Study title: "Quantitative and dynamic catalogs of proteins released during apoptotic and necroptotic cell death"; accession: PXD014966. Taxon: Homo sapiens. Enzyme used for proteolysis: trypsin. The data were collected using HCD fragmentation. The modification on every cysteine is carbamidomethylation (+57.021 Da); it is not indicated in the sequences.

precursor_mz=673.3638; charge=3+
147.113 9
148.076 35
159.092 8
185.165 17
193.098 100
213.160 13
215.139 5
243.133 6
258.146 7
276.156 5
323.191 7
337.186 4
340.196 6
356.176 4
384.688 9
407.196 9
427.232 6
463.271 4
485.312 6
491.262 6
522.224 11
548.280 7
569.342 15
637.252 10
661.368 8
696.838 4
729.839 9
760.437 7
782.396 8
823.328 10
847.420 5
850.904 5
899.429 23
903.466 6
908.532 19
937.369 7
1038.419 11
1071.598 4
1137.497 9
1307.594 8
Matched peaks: 185.165 -> a(2), 213.160 -> b(2), 569.342 -> y(5), 782.396 -> y(13) 2+, 903.466 -> y(15) 2+, 908.532 -> y(8), 1071.598 -> y(9)
Sequence: LVIEFSEEYPNKPPTVR
Posterior probability: 90%
Bond coverage: 5 of 16 | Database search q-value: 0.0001 | From protein: Ubiquitin-conjugating enzyme E2 B (UBE2B, P63146) | Taxon: Homo sapiens | Residues whose order the peaks leave open: L1-V2, I3-E4, F5-E8, P10-K12, P13-R17